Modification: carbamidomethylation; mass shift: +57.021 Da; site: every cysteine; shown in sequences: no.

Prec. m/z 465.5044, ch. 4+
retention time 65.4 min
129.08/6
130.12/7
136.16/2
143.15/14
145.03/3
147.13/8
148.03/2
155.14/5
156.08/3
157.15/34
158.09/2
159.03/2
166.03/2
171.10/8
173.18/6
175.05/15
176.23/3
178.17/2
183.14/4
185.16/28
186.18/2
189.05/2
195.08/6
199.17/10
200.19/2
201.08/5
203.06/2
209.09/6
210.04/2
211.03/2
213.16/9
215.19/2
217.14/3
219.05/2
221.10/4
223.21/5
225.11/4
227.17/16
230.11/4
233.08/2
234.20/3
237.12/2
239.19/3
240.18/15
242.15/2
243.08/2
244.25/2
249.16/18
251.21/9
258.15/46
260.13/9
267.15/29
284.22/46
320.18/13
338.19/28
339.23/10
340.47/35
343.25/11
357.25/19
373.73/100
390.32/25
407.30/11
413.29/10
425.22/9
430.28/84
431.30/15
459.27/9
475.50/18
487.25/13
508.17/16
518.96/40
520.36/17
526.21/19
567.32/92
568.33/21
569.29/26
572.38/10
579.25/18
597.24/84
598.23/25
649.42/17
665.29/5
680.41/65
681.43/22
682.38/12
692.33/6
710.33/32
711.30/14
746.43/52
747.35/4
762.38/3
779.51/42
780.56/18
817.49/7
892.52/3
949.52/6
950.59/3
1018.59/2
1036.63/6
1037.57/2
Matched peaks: 157.15 [y1-18]; 175.05 [y1]; 239.19 [a2]; 249.16 [b2-18]; 258.15 [y2-18]; 267.15 [b2]; 284.22 [y5^2+]; 320.18 [b3-18]; 338.19 [b3]; 390.32 [y7^2+]; 413.29 [y4-17]; 430.28 [y4]; 431.30 [y4 M+1]; 475.50 [y9^2+]; 508.17 [b5-18 or y15^3+]; 518.96 [y10^2+]; 526.21 [b5]; 567.32 [y5]; 568.33 [y5 M+1]; 569.29 [a6]; 579.25 [b6-18]; 597.24 [b6]; 598.23 [b6 M+1]; 680.41 [y6]; 681.43 [y6 M+1]; 692.33 [b7-18]; 710.33 [b7]; 711.30 [b7 M+1]; 779.51 [y7]; 780.56 [y7 M+1]; 892.52 [y8]; 1018.59 [y10-18]; 1036.63 [y10]; 1037.57 [y10 M+1]
Rank 1: EHAMGAILSGIVLHGPTR (0.99)
Modified residues: none; Monoisotopic mass: 1857.9883 Da; Precursor mass error: +0.1 ppm; Cleavages seen: 13 of 17; Organism: Mycolicibacterium smegmatis; Residues the ladder does not order: E1-H2, M4-G5, G15-T17

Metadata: organism=Mycolicibacterium smegmatis. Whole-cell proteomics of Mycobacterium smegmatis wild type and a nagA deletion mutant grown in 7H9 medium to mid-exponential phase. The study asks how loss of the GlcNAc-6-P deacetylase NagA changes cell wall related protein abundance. Conditions of this sample: material: whole cells; medium: Middlebrook 7H9; time: mid-exponential phase (OD600 0.8); genotype: wild type. Protein digestion was performed with trypsin. For these measurements the instrument was Orbitrap Fusion. The fragment scans are low resolution (about ±0.5 m/z).